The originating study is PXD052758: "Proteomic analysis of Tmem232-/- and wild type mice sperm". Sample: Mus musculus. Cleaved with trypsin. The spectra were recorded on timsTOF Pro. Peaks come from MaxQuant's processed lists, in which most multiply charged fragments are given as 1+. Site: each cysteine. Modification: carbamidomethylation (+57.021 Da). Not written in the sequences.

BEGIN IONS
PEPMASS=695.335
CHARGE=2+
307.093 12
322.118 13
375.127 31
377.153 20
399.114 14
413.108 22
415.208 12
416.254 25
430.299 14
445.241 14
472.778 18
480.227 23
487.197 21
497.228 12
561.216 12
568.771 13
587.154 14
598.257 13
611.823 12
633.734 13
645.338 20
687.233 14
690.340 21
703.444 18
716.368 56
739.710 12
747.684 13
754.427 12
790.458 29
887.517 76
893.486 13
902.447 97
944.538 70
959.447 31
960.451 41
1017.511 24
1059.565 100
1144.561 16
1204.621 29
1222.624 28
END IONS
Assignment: MNEIWANDQIR [high, 99%]
Mods: none; Calculated mass: 1388.6507 Da; Cleavages seen: 6 of 10; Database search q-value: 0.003; Protein match: Trifunctional enzyme subunit alpha, mitochondrial (Hadha, Q8BMS1); Location: 76-86; Species: Mus musculus; Cleavage: one end was not made by the enzyme; Order taken from the database: M1-N2, N7-D8, Q9-R11
Ions assigned: {"y7": 902.447, "y6": 716.368, "b3": 375.127, "y3": 416.254, "y5": 645.338, "y9": 1144.561}